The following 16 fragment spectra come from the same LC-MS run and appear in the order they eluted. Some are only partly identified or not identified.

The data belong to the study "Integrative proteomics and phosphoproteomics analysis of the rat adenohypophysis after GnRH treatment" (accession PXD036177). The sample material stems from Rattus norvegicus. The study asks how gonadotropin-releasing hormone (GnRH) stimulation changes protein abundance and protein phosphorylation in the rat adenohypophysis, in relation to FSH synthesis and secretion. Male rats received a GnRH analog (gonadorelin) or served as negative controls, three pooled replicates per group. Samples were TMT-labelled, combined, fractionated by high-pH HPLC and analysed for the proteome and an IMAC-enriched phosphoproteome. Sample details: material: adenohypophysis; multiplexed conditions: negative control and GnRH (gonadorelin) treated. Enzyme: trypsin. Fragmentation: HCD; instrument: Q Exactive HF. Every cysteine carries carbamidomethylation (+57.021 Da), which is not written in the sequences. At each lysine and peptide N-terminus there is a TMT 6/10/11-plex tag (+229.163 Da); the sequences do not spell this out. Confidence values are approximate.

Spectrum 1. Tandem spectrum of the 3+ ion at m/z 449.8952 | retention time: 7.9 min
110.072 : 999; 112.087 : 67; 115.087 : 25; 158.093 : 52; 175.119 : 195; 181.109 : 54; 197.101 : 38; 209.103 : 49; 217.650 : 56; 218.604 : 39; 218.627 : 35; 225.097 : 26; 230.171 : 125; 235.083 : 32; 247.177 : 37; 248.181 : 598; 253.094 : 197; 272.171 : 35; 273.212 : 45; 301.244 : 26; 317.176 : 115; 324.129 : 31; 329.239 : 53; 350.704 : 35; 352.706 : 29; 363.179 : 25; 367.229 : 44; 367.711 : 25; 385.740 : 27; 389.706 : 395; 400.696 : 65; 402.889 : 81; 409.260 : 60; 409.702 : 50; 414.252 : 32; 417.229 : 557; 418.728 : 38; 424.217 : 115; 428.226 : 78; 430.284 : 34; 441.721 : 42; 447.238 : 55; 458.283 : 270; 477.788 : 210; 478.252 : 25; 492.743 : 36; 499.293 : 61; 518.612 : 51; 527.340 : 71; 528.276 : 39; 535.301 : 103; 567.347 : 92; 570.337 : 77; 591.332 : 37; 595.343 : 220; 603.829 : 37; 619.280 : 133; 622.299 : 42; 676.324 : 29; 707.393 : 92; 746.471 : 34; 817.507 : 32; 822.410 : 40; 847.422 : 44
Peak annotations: no assignments
First choice: unassigned

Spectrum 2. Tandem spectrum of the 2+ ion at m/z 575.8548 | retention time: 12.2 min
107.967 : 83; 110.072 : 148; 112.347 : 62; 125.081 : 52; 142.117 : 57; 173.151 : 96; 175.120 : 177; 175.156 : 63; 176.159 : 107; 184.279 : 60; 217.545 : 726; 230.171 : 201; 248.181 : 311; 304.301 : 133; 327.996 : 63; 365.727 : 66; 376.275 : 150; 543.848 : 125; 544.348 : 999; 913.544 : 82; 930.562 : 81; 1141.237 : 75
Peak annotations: no assignments
First choice: no reliable match

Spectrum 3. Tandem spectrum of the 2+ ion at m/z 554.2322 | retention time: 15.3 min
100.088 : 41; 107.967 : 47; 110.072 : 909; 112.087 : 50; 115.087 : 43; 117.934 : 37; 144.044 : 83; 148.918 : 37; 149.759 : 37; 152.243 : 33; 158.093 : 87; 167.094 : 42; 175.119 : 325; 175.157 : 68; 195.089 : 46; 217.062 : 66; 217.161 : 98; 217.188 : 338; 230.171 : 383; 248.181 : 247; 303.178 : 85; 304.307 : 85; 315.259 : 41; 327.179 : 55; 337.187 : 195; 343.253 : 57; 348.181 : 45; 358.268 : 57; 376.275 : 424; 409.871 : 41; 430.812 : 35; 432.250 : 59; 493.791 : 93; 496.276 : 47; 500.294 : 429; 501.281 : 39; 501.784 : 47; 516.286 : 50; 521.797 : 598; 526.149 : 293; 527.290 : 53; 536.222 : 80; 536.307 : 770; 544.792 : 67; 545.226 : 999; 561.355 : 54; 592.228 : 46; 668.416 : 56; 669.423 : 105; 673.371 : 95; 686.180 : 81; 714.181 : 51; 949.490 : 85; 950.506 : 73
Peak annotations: no assignments
First choice: unidentified

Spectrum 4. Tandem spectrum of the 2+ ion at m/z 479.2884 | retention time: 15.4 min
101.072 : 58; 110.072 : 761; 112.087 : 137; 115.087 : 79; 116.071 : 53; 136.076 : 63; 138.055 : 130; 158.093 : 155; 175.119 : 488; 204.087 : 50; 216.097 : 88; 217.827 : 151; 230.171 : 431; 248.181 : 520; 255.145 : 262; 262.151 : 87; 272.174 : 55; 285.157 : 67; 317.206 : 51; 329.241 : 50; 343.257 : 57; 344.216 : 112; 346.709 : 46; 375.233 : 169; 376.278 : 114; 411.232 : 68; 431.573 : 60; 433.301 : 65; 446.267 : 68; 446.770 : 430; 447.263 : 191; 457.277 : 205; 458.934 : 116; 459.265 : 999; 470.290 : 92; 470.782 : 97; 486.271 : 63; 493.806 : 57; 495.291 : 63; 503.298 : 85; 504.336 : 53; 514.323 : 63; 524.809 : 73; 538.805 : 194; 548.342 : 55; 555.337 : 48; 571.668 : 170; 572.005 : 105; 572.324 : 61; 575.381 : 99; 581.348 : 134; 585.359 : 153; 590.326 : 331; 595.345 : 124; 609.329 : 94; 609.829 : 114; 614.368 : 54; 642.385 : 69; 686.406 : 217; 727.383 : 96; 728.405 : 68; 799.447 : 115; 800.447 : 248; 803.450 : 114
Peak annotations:
| m/z | ion |
|---|---|
| 175.119 | y1 +R |
| 272.174 | y2 +P |
| 614.368 | y6 |
| 344.216 | b1 +N |
| 514.323 | b3 +LG |
| 585.359 | b4 +A |
| 686.406 | b5 +T |
| 158.093 | y1-NH3 |
| 255.145 | y2-NH3 |
| 470.290 | prec-H2O 2+ |
| 470.782 | prec-NH3 2+ |
| 112.087 | Imm-R-NH3 |
| 230.171 | cleaved tag |
First choice: NLGATPR
Confidence: 65%
Competing matches: something else 35%

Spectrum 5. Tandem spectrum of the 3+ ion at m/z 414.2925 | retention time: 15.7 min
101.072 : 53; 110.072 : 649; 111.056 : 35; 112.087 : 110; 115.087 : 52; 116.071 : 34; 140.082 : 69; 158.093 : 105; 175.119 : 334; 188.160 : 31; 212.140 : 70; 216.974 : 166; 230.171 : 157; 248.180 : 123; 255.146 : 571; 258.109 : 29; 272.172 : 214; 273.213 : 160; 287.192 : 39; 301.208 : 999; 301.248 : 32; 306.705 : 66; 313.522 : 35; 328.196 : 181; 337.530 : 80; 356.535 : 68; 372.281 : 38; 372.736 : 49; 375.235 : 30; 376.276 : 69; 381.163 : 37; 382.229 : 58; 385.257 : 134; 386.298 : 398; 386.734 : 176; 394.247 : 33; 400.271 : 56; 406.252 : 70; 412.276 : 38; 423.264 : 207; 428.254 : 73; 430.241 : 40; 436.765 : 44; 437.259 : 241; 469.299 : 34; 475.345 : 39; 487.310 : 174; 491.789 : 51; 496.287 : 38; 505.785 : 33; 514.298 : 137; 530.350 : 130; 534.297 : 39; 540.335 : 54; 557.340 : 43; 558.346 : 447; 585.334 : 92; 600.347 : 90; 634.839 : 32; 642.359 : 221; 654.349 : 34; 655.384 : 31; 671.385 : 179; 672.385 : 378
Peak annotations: no assignments
First choice: unknown

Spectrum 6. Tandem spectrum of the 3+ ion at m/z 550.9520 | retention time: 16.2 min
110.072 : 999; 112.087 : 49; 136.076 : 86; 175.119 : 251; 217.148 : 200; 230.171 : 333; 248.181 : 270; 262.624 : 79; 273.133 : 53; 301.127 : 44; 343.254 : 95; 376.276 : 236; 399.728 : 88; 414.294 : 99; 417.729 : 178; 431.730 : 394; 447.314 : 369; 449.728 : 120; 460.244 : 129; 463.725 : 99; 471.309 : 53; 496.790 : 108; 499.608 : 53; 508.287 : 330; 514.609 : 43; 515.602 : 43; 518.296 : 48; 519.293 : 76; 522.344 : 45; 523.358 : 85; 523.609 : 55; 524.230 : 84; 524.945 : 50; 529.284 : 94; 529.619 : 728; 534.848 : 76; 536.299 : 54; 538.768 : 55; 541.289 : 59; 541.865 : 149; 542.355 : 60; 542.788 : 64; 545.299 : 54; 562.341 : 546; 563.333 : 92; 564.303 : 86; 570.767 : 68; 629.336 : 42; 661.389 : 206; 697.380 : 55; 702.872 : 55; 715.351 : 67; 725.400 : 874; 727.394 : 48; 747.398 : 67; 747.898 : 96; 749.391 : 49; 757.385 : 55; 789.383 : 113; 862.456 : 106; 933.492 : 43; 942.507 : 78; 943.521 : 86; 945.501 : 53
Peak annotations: no assignments
First choice: no reliable match

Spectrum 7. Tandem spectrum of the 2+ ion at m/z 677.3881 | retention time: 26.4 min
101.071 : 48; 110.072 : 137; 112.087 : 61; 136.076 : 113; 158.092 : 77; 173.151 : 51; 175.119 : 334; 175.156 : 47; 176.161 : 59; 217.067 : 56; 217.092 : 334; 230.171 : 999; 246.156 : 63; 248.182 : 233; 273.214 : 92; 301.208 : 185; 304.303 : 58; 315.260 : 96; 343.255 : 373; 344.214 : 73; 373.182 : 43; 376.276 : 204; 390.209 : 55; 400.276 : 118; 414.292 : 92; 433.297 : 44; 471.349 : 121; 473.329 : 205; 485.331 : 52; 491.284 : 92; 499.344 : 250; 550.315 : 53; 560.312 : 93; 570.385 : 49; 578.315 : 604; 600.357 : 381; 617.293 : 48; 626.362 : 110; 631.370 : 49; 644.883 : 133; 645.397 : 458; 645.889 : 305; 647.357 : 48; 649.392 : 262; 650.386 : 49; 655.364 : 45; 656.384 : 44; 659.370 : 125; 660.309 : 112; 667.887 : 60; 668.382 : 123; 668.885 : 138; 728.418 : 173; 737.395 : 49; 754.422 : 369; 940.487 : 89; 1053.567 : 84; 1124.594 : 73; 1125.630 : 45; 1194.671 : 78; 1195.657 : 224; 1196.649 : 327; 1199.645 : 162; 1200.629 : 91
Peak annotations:
| m/z | ion |
|---|---|
| 175.119 | y1 +R |
| 626.362 | y6 |
| 754.422 | y7 +Q |
| 940.487 | y9 +AD |
| 1053.567 | y10 +L |
| 301.208 | b1 +A |
| 414.292 | b2 +L |
| 485.331 | b3 +A |
| 600.357 | b4 +D |
| 728.418 | b5 +Q |
| 158.092 | y1-NH3 |
| 737.395 | y7-NH3 |
| 273.214 | a1 |
| 668.382 | prec-H2O 2+ |
| 101.071 | Imm-Q |
| 112.087 | Imm-R-NH3 |
| 230.171 | cleaved tag |
| 668.885 | prec-H2O 2+ iso1 |
First choice: ALADQPPGSLR
Confidence: 75%
Competing matches: something else 25%

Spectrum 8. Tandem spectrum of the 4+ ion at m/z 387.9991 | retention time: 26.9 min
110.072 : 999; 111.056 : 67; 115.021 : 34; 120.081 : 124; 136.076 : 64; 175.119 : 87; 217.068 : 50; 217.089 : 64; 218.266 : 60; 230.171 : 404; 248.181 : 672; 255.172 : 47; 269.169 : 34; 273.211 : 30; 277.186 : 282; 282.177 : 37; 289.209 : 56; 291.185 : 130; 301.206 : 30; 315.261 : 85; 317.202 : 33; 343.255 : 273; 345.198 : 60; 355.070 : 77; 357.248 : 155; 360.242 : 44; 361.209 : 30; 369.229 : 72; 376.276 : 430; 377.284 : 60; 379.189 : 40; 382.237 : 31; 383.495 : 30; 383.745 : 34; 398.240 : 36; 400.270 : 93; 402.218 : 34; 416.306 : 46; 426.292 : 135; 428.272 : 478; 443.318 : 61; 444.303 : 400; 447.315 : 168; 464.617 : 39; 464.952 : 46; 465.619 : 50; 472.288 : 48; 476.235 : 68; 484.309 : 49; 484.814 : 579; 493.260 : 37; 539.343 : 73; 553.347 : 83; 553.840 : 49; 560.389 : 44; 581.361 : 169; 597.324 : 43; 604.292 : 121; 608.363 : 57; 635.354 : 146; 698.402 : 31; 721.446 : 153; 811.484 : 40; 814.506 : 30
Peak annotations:
| m/z | ion |
|---|---|
| 376.276 | y1 +K |
| 447.315 | y2 +A |
| 560.389 | y3 +L |
| 539.343 | y7 2+ |
| 343.255 | b1 +L |
| 472.288 | b2 +E |
| 635.354 | b3 +Y |
| 315.261 | a1 |
| 444.303 | a2 |
| 383.495 | prec-H2O 4+ |
| 383.745 | prec-NH3 4+ |
| 136.076 | Imm-Y |
| 230.171 | cleaved tag |
First choice: LEYQLLLAK
Confidence: 25%
Competing matches: something else 75%

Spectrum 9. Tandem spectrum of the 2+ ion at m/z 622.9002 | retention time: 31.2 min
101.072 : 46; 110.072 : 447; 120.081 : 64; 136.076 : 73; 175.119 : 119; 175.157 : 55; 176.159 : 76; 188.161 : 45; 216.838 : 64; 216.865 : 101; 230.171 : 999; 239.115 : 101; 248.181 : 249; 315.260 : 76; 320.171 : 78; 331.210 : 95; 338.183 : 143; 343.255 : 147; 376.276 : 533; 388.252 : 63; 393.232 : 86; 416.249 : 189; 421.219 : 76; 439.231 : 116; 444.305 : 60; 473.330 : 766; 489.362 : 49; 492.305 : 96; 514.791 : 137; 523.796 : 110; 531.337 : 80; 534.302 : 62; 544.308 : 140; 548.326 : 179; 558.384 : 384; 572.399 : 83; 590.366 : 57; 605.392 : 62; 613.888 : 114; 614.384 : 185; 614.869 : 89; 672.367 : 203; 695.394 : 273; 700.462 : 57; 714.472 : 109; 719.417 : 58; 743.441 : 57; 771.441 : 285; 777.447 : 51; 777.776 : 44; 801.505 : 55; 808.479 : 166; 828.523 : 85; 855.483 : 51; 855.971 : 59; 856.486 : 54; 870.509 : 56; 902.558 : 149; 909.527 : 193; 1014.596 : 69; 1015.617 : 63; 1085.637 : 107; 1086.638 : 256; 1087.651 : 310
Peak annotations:
| m/z | ion |
|---|---|
| 376.276 | y1 +K |
| 489.362 | y2 +I |
| 714.472 | y4 +PQ |
| 801.505 | y5 +S |
| 902.558 | y6 +T |
| 343.255 | b1 +I |
| 444.305 | b2 +T |
| 531.337 | b3 +S |
| 315.260 | a1 |
| 614.384 | prec-NH3 2+ |
| 101.072 | Imm-Q |
| 230.171 | cleaved tag |
First choice: ITSPQIK
Confidence: 55%
Competing matches: something else 45%

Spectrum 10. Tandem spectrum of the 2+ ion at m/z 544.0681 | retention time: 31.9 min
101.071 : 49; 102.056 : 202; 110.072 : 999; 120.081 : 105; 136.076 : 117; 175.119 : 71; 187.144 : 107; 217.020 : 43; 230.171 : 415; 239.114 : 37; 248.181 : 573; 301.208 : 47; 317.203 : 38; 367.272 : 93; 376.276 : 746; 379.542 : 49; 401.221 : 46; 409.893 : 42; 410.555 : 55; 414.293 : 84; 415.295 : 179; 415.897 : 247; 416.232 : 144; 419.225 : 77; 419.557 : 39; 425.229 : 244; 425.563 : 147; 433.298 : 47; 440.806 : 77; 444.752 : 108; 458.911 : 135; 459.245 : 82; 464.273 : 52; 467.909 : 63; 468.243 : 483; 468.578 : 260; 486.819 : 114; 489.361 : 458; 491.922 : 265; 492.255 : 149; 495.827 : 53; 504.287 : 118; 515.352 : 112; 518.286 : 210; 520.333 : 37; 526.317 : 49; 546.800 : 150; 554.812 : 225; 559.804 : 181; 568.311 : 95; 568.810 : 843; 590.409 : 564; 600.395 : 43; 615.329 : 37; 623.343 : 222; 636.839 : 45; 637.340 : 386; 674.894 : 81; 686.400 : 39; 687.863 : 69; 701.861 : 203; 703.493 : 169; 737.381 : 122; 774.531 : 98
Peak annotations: no assignments
First choice: unassigned

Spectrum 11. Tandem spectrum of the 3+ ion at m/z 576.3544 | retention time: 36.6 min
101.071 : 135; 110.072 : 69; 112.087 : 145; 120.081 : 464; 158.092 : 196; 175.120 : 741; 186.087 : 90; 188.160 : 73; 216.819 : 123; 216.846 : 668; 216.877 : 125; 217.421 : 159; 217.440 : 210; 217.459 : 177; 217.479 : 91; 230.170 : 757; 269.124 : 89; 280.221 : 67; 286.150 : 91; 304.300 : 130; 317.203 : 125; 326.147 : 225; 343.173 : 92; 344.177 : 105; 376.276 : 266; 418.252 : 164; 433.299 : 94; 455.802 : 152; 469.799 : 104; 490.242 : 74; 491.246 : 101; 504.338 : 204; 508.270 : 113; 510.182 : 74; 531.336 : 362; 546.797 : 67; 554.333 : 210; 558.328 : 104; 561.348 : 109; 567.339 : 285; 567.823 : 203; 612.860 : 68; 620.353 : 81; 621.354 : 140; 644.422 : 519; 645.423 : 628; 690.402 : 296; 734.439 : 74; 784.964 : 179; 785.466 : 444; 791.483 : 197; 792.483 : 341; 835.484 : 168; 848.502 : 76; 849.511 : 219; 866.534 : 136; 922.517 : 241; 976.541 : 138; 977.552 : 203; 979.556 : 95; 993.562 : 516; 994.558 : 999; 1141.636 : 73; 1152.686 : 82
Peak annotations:
| m/z | ion |
|---|---|
| 376.276 | y1 +K |
| 504.338 | y2 +Q |
| 690.402 | y4 +DA |
| 993.562 | y7 +GFV |
| 469.799 | b4 2+ |
| 1152.686 | b6 +VD |
| 976.541 | y7-NH3 |
| 101.071 | Imm-Q |
| 120.081 | Imm-F |
| 230.170 | cleaved tag |
First choice: KFGFVDAQK
Confidence: 75%
Competing matches: something else 25%

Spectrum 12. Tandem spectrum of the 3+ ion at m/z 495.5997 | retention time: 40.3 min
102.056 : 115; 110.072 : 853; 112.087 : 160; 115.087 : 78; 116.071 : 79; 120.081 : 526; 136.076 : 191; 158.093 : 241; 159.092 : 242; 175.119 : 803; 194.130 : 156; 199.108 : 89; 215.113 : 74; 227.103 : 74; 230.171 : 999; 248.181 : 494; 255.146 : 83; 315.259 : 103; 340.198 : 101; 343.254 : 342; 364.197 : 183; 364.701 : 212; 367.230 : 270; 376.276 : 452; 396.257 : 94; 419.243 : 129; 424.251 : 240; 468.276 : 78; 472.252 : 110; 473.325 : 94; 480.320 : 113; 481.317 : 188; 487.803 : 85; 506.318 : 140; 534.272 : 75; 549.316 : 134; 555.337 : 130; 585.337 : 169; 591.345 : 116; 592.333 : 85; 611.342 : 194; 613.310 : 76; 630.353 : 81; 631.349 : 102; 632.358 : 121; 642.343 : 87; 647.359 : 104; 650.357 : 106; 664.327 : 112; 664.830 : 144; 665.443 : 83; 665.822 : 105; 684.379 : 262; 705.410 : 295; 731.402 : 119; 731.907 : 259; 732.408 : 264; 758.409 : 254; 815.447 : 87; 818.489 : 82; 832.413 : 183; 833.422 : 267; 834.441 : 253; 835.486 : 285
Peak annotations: no assignments
First choice: no peptide assigned

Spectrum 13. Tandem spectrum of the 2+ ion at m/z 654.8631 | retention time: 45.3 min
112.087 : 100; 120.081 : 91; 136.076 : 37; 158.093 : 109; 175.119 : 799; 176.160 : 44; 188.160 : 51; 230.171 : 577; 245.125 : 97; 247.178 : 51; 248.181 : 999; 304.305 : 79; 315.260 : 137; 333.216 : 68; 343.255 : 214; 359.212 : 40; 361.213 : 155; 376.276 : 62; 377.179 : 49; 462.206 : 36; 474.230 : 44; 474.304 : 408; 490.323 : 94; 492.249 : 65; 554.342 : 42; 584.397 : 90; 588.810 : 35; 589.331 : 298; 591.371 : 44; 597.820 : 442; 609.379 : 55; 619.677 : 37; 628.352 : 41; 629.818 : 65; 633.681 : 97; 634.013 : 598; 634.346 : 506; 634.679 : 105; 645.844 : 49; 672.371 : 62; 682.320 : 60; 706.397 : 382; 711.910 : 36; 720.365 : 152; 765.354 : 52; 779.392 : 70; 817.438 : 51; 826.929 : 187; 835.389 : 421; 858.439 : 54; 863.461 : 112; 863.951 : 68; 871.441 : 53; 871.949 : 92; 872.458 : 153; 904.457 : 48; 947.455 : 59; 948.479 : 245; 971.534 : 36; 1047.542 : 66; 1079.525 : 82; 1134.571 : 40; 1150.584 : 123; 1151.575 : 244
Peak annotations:
| m/z | ion |
|---|---|
| 175.119 | y1 +R |
| 359.212 | b1 +E |
| 672.371 | b4 +IEA |
| 858.439 | b5 +W |
| 971.534 | b6 +I |
| 158.093 | y1-NH3 |
| 645.844 | prec-H2O 2+ |
| 112.087 | Imm-R-NH3 |
| 136.076 | Imm-Y |
| 230.171 | cleaved tag |
First choice: EIEAWIYR
Confidence: 50%
Competing matches: something else 50%
Probable second peptide in the scan: MMLDDIVSR (2+), giving y4 474.304, b2 492.249, y5 589.331, y7 817.438, b5 835.389, y8 948.479, b7 1047.542, b8 1134.571

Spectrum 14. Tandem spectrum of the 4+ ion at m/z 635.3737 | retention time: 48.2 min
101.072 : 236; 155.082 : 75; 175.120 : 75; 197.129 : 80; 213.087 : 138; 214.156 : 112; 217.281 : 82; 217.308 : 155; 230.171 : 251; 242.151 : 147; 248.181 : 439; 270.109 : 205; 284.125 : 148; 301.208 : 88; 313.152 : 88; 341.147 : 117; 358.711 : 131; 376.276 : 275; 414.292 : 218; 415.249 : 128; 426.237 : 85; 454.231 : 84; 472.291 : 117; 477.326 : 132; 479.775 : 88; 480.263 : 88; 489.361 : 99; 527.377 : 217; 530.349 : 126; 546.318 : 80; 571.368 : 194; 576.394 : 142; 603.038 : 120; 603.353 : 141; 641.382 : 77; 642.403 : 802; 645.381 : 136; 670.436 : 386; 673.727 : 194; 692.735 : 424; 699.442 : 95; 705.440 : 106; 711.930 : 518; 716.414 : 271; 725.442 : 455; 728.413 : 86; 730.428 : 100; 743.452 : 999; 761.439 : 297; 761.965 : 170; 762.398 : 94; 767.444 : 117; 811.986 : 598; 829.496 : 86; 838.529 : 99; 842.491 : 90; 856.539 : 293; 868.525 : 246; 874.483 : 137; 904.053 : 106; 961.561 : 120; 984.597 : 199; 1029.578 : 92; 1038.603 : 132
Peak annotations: no assignments
First choice: none found

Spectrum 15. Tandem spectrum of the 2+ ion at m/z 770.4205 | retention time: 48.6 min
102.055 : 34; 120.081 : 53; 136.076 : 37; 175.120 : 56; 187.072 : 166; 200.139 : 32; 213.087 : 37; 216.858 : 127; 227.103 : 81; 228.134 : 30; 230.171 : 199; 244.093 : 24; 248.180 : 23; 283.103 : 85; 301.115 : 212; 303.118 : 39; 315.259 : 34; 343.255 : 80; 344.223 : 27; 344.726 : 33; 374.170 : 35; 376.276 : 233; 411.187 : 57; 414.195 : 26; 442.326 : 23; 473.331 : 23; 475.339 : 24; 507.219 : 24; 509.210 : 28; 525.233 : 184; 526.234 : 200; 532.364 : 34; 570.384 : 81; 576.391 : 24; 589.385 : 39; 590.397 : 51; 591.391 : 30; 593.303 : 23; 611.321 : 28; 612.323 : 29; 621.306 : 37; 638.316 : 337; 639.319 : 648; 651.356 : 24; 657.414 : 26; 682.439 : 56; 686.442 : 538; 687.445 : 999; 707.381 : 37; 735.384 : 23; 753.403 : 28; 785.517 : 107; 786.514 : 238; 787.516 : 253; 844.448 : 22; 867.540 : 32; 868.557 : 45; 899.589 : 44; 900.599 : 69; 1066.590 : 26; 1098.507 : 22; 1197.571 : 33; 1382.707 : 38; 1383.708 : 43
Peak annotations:
| m/z | ion |
|---|---|
| 175.120 | y1 +R |
| 1098.507 | y9 |
| 1197.571 | y10 +V |
| 343.255 | b1 +L |
| 442.326 | b2 +V |
| 844.448 | b6 |
| 315.259 | a1 |
| 120.081 | Imm-F |
| 230.171 | cleaved tag |
First choice: LVNGCALNFFR
Confidence: 30%
Competing matches: something else 70%

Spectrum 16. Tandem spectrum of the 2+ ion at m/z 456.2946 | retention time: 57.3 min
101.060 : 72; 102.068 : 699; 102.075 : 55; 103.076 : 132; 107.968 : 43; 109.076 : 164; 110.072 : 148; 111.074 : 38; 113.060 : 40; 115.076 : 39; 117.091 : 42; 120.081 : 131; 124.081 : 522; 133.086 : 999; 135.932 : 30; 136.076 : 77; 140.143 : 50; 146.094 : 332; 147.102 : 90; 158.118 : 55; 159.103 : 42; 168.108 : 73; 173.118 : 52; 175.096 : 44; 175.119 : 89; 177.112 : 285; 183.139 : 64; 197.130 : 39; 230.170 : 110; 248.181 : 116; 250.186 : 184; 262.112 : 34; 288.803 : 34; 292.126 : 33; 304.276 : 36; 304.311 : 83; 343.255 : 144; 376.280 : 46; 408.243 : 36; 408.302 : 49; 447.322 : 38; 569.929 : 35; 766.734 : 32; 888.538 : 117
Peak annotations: no assignments
First choice: not identified